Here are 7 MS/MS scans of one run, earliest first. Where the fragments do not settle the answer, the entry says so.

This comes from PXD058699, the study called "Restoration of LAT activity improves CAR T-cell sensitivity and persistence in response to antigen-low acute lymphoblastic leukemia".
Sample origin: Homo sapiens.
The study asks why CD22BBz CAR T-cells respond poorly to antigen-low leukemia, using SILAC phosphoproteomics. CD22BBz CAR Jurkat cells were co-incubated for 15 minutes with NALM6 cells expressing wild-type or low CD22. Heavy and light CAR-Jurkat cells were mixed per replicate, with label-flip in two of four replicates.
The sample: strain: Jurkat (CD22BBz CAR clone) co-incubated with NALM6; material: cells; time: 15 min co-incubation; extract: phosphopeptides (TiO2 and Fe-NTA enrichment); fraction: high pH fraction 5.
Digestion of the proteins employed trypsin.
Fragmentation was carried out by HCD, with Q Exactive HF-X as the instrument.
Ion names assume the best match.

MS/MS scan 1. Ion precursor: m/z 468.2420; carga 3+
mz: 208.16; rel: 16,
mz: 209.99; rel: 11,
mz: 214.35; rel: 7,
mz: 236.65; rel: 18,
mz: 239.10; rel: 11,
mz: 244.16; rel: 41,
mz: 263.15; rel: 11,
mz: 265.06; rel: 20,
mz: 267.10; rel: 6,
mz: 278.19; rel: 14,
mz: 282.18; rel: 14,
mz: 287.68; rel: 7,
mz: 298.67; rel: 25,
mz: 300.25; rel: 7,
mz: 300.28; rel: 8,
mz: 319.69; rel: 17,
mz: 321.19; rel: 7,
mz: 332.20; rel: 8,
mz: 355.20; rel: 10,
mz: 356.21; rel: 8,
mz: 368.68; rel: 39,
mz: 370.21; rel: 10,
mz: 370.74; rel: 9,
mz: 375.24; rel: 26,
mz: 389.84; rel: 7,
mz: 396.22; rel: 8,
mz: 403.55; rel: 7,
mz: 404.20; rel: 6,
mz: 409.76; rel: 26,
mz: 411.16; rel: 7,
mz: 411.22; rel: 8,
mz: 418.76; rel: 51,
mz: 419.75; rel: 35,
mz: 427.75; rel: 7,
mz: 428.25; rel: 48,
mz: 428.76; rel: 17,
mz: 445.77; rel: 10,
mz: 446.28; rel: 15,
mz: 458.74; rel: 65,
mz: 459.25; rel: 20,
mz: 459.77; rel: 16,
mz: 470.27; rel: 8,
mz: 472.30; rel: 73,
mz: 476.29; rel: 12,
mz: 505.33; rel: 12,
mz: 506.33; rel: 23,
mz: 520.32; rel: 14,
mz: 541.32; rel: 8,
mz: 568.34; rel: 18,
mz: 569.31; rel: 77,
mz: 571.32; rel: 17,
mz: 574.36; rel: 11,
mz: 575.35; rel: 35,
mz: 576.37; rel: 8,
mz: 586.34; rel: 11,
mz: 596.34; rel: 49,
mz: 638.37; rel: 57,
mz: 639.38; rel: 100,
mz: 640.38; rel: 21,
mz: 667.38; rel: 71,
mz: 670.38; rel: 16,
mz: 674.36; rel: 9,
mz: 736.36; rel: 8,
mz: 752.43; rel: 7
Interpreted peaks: 278.19 [y2+ +PR(+6.02)] | 375.24 [y3+ +P] | 472.30 [y4+ +P] | 236.65 [y4++] | 736.36 [y6+ +PS(+79.97)] | 368.68 [y6++] | 404.20 [y7++ +A] | 428.25 [b4+] | 263.15 [b5++ +P] | 596.34 [b6+ +A] | 298.67 [b6++] | 667.38 [b7+ +A] | 541.32 [y5-H3PO4+] | 638.37 [y6-H3PO4+] | 319.69 [y6-H3PO4++] | 282.18 [b2-H2O+] | 411.22 [b4-NH3+] | 639.38 [a7+]
Hits:
1) R(+6.02)HGAPAAPS(+79.97)PPPR(+6.02): very strong

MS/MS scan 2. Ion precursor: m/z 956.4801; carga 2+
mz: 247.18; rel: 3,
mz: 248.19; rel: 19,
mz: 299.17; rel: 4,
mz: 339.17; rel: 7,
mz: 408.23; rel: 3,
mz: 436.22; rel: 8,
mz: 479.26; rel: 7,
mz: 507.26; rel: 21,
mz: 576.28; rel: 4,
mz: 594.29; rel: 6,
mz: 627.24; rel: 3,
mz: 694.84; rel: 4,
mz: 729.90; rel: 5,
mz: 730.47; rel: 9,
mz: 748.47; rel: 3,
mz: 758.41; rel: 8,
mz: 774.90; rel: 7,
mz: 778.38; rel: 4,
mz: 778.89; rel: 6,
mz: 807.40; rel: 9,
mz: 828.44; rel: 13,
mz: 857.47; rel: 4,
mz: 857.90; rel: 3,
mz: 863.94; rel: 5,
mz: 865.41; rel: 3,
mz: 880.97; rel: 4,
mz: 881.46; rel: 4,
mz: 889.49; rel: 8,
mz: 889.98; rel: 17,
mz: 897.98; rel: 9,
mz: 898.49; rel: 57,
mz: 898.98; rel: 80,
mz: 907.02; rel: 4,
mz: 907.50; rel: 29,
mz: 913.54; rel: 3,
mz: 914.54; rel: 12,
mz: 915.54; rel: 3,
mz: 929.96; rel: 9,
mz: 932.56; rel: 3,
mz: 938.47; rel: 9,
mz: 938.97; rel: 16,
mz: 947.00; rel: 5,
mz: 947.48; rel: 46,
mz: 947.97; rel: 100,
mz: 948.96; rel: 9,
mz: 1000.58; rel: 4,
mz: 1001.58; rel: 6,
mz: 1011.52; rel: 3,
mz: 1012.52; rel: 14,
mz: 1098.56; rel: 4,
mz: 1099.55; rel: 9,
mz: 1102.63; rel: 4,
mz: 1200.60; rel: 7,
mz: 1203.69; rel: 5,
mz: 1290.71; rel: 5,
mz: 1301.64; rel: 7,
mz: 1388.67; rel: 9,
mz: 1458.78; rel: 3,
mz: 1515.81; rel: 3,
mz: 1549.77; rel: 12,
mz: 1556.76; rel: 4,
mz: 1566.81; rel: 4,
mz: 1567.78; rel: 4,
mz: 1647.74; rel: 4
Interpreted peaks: 248.19 [y2+ +PK(+4.03)] | 828.44 [y7+] | 1012.52 [y9+ +PS] | 1099.55 [y10+ +S] | 1200.60 [y11+ +T] | 1301.64 [y12+ +T] | 1388.67 [y13+ +S] | 694.84 [y13++] | 1556.76 [y15+ +PA] | 778.89 [y15++] | 807.40 [y16++ +G] | 863.94 [y17++ +L] | 299.17 [b3+ +QGL] | 730.47 [y7-H3PO4+] | 914.54 [y9-H3PO4+] | 1001.58 [y10-H3PO4+] | 1102.63 [y11-H3PO4+] | 1203.69 [y12-H3PO4+] | 1290.71 [y13-H3PO4+] | 1458.78 [y15-H3PO4+] | 729.90 [y15-H3PO4++] | 1515.81 [y16-H3PO4+] | 758.41 [y16-H3PO4++] | 339.17 [b4-NH3+] | 436.22 [b5-NH3+] | 507.26 [b6-NH3+] | 594.29 [b7-NH3+] | 1566.81 [b17-H3PO4+] | 1647.74 [b17-NH3+] | 907.50 [parent-H3PO4++] | 947.48 [parent-H2O++] | 947.97 [parent-NH3++]
Hits:
1) QGLGPASTTSPSPGPR(+6.02)S(+79.97)PK(+4.03): strong

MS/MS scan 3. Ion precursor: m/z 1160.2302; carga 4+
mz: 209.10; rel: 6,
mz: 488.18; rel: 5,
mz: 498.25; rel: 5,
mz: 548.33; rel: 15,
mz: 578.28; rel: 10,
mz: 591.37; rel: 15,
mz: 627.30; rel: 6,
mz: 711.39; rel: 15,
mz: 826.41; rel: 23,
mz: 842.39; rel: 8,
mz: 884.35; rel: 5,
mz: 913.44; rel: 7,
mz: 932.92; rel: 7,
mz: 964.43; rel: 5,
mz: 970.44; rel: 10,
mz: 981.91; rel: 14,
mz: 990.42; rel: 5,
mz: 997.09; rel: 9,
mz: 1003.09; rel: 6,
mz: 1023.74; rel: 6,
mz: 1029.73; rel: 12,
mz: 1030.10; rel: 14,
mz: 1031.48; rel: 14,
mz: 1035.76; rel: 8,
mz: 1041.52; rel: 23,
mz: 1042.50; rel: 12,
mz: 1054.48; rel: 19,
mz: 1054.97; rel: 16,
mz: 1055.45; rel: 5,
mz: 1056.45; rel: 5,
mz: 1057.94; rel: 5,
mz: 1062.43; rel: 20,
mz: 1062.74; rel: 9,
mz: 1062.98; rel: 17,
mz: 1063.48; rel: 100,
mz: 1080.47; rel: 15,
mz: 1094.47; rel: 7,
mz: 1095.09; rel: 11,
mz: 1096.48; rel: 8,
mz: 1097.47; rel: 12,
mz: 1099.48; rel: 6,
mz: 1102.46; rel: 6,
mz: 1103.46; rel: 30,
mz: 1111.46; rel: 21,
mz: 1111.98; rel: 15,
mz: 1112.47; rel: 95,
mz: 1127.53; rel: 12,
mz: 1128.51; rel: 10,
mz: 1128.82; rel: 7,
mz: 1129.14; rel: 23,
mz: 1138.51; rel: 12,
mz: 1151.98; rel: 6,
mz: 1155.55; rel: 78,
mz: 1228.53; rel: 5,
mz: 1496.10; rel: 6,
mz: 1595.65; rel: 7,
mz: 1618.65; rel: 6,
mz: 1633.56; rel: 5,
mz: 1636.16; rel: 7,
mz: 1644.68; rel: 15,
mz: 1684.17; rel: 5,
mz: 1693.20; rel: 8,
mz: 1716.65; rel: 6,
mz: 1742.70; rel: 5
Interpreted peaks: 498.25 [y4+] | 627.30 [y5+ +E] | 842.39 [y7+ +SQ] | 970.44 [y8+ +Q] | 1099.48 [y9+ +E] | 1228.53 [y10+ +E] | 1716.65 [y14+] | 548.33 [b5+] | 711.39 [b6+ +Y] | 826.41 [b7+ +D] | 913.44 [b8+ +S] | 1041.52 [b9+ +Q] | 1155.55 [b10+ +N] | 578.28 [b10++] | 1496.10 [y25-H3PO4++] | 1636.16 [y27-H2O++] | 1644.68 [y28-H3PO4++] | 1693.20 [y29-H3PO4++] | 1138.51 [b10-NH3+]
Hits:
1) R(+6.02)QSGLYDSQNPPTVNNC(+57.02)AQDR(+6.02)ES(+79.97)PDGS(+79.97)YTEEQSQESEMK(+4.03): weak
2) R(+6.02)QSGLYDSQNPPTVNNC(+57.02)AQDR(+6.02)ES(+79.97)PDGSYT(+79.97)EEQSQESEMK(+4.03): very weak
3) R(+6.02)QSGLYDSQNPPTVNNC(+57.02)AQDR(+6.02)ES(+79.97)PDGSY(+79.97)TEEQSQESEMK(+4.03): very weak
4) R(+6.02)QSGLYDSQNPPT(+79.97)VNNC(+57.02)AQDR(+6.02)ES(+79.97)PDGSYTEEQSQESEMK(+4.03): very weak
The peaks do not settle the modification site.

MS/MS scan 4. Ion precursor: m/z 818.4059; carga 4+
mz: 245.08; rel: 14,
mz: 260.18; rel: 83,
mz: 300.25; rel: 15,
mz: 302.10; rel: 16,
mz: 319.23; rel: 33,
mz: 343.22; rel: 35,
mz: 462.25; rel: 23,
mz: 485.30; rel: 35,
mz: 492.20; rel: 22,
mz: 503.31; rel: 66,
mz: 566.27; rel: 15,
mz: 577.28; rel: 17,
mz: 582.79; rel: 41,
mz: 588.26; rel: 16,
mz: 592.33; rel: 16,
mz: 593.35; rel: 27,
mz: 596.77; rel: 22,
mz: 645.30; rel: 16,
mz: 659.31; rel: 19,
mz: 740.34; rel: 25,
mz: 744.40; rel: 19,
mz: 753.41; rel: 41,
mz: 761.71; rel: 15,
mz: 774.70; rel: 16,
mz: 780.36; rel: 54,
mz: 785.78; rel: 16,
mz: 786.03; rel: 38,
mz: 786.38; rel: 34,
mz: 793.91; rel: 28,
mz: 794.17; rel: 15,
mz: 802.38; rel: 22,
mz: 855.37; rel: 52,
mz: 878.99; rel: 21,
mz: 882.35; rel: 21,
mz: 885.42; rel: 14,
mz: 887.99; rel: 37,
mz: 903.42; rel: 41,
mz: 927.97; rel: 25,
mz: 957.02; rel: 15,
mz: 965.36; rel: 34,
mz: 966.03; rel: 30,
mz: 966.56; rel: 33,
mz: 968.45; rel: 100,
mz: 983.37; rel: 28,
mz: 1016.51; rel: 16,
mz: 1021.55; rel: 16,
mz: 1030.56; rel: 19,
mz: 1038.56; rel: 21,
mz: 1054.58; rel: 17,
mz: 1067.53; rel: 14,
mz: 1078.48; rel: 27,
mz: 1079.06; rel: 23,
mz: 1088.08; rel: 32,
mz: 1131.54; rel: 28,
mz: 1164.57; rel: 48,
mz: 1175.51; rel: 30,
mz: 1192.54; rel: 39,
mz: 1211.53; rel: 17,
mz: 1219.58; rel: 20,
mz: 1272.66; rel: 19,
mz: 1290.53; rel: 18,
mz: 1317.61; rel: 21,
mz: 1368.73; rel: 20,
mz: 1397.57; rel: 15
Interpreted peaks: 319.23 [y3+ +PAK(+4.03)] | 503.31 [y5+ +PS] | 1054.58 [y10+] | 927.97 [y17++] | 260.18 [b2+ +R(+6.02)P] | 802.38 [b7+] | 903.42 [b8+ +T] | 1016.51 [b9+ +L] | 1131.54 [b10+ +D] | 566.27 [b10++] | 1317.61 [b12+ +EG] | 659.31 [b12++] | 793.91 [b15++ +VGL] | 485.30 [y5-H2O+] | 744.40 [y14-H3PO4++] | 878.99 [y17-H3PO4++] | 957.02 [y19-H3PO4++] | 1021.55 [y20-H3PO4++] | 1079.06 [y21-H3PO4++] | 343.22 [b3-H2O+] | 885.42 [b8-H2O+] | 302.10 [int DEG]
Hits:
1) R(+6.02)PTPNDDTLDEGVGLVHS(+79.97)NIATEHIPSPAK(+4.03): weak
2) R(+6.02)PTPNDDTLDEGVGLVHSNIATEHIPS(+79.97)PAK(+4.03): very weak
3) R(+6.02)PTPNDDTLDEGVGLVHSNIAT(+79.97)EHIPSPAK(+4.03): very weak
The peaks do not settle the modification site.

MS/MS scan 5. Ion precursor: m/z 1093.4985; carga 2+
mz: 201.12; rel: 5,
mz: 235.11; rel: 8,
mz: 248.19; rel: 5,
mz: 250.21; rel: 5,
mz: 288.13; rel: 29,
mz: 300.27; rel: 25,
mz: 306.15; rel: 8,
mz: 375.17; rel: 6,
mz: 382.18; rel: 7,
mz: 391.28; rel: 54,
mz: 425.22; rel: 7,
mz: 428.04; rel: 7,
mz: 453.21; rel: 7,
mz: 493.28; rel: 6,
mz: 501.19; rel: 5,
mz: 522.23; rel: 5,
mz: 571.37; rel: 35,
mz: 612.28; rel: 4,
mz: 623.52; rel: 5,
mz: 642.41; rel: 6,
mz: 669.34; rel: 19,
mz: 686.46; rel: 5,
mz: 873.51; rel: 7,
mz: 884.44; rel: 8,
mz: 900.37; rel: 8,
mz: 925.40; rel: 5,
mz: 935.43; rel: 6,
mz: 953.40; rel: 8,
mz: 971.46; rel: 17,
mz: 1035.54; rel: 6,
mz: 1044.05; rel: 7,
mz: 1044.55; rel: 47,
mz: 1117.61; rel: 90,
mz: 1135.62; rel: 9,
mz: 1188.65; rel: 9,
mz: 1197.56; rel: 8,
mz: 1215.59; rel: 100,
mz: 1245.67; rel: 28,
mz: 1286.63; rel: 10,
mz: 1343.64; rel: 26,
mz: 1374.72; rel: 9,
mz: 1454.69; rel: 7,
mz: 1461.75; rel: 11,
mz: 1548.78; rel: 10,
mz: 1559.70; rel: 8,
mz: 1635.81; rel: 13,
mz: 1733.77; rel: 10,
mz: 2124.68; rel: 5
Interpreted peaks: 391.28 [y3+ +PLR(+6.02)] | 669.34 [y5+ +PT(+79.97)] | 884.44 [y8+ +GSA] | 971.46 [y9+ +S] | 1215.59 [y11+ +PF] | 1286.63 [y12+ +A] | 1343.64 [y13+ +G] | 1559.70 [y15+ +SE] | 1733.77 [y17+ +SS] | 306.15 [b3+ +ASF] | 453.21 [b4+ +F] | 900.37 [b9+] | 571.37 [y5-H3PO4+] | 642.41 [y6-H3PO4+] | 1117.61 [y11-H3PO4+] | 1197.56 [y11-H2O+] | 1188.65 [y12-H3PO4+] | 1245.67 [y13-H3PO4+] | 1374.72 [y14-H3PO4+] | 1454.69 [y14-H2O+] | 1461.75 [y15-H3PO4+] | 1548.78 [y16-H3PO4+] | 1635.81 [y17-H3PO4+] | 288.13 [b3-H2O+] | 522.23 [b5-H2O+] | 953.40 [b10-H2O+] | 425.22 [a4+] | 235.11 [int SF] | 382.18 [int SFF]
Hits:
1) ASFFSSSEGAPFSGSAPT(+79.97)PLR(+6.02): very strong

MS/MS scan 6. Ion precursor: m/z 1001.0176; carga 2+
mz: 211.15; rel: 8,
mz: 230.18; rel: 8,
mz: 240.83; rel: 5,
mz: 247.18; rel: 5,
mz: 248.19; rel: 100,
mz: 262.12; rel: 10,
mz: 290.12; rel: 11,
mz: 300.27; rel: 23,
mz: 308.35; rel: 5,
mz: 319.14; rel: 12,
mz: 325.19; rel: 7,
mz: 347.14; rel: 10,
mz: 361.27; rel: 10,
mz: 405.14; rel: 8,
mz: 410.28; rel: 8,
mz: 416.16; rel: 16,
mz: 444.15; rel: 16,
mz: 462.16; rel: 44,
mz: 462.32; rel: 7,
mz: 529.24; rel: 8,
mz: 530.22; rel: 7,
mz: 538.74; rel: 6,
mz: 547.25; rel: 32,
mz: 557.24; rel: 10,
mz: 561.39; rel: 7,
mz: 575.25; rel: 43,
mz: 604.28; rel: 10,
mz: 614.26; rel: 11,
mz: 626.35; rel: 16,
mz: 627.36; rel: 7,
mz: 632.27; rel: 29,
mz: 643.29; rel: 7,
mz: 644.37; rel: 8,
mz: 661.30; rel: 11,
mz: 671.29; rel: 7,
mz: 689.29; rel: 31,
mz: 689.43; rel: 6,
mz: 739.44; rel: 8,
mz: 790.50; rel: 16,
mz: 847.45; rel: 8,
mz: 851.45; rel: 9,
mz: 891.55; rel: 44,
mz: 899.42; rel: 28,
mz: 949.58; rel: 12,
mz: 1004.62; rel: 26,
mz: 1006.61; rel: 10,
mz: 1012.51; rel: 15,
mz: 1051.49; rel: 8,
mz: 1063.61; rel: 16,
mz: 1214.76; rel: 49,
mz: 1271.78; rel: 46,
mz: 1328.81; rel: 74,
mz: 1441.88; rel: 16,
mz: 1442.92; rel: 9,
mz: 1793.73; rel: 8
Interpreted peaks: 248.19 [y2+ +PK(+4.03)] | 361.27 [y3+ +I] | 462.32 [y4+ +T] | 561.39 [y5+ +V] | 790.50 [y7+ +TQ] | 891.55 [y8+ +T] | 1004.62 [y9+ +I] | 1214.76 [y11+ +PI] | 1271.78 [y12+ +G] | 1328.81 [y13+ +G] | 1441.88 [y14+ +L] | 230.18 [y2-H2O+] | 290.12 [b3-H3PO4+] | 347.14 [b4-H3PO4+] | 462.16 [b5-H3PO4+] | 575.25 [b6-H3PO4+] | 632.27 [b7-H3PO4+] | 689.29 [b8-H3PO4+] | 899.42 [b10-H3PO4+] | 1012.51 [b11-H3PO4+] | 211.15 [int PI] | 325.19 [int LGGP]
Hits:
1) GS(+79.97)YGDLGGPIITTQVTIPK(+4.03): very strong

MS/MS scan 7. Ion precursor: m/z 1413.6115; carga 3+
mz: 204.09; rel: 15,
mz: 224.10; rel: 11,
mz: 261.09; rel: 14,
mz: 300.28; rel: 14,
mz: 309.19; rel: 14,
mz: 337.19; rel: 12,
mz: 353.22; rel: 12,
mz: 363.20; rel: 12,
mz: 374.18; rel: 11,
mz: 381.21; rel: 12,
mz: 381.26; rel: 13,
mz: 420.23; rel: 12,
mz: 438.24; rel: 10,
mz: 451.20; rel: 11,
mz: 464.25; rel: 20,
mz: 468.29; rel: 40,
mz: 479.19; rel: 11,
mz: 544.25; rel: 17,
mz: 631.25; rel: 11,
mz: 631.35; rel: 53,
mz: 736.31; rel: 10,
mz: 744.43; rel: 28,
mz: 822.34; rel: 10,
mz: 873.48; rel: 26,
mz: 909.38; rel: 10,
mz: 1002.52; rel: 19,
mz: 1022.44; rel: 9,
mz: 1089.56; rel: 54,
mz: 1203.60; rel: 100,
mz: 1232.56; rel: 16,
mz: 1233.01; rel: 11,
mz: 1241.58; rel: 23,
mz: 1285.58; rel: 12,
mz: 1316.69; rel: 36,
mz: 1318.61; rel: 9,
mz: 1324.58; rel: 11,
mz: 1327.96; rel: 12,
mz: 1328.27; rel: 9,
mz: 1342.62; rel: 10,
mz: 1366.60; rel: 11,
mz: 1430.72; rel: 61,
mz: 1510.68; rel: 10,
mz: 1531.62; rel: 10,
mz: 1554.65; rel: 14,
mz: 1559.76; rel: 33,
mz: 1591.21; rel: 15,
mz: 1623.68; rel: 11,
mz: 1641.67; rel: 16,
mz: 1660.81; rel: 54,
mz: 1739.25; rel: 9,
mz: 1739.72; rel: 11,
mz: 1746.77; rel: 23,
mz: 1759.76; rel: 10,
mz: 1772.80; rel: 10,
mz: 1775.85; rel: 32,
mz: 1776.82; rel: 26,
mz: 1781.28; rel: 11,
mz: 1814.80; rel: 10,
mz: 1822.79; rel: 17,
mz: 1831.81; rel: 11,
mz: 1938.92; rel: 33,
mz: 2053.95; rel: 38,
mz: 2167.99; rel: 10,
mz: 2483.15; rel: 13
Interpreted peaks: 381.26 [y3+ +SLR(+6.02)] | 468.29 [y4+ +S] | 631.35 [y5+ +Y] | 744.43 [y6+ +I] | 873.48 [y7+ +E] | 1002.52 [y8+ +E] | 1089.56 [y9+ +S] | 1203.60 [y10+ +N] | 1316.69 [y11+ +L] | 1430.72 [y12+ +N] | 1559.76 [y13+ +E] | 1660.81 [y14+ +T] | 1775.85 [y15+ +D] | 1938.92 [y16+ +Y] | 2053.95 [y17+ +D] | 1241.58 [y21++] | 1510.68 [y27++] | 1746.77 [y31++] | 479.19 [b4+] | 1232.56 [y21-H2O++] | 1781.28 [y32-H3PO4++] | 1831.81 [y33-H3PO4++] | 381.21 [b4-H3PO4+] | 451.20 [a4+] | 544.25 [int PSMLD]
Hits:
1) TS(+79.97)PLTS(+79.97)PTNC(+57.02)SHGGLSPSMLDYDTENLNSEEIYSSLR(+6.02): weak
2) TS(+79.97)PLTSPTNC(+57.02)SHGGLS(+79.97)PSMLDYDTENLNSEEIYSSLR(+6.02): very weak
The peaks do not settle the modification site.